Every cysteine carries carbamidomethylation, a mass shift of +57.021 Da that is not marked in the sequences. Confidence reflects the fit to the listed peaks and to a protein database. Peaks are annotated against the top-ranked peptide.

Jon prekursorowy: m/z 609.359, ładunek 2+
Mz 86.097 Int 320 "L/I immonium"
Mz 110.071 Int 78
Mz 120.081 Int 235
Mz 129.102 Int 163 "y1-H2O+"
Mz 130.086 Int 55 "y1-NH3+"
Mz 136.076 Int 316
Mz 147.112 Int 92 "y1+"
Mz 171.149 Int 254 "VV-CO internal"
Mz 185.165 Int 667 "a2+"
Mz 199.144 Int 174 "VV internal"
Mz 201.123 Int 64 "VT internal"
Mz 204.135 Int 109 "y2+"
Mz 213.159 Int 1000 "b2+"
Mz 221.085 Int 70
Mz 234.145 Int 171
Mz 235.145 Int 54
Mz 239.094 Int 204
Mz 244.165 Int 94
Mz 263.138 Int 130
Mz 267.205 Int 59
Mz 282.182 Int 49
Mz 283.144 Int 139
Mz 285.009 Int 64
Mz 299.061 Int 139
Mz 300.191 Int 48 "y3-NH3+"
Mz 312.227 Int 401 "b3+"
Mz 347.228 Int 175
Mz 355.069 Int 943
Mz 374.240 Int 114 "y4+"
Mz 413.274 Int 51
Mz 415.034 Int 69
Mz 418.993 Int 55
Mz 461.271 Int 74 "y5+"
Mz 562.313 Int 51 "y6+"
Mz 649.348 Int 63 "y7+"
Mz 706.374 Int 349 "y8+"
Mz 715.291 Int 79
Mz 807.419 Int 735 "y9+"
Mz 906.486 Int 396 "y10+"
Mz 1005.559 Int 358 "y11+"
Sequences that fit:
1) LVVVTGSTSGIGK | 0.99
Modifications: none | Molecular formula: C53H96N14O18 | Explained intensity: 63% | Bond coverage: 10 of 12 | From protein: Oxidoreductase (BATR1942_14520, A0ABM5M0Z2) | Residues: 9-21 | Species: Bacillus atrophaeus | Measured neutral mass: 1216.703 Da

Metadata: Species sampled: Bacillus atrophaeus ATCC 9372. Sample details: strain: ATCC 9372; material: spores; extract: SDS-PAGE single band, trypsin digest. Digested with trypsin. Which instrument? Q Exactive HF.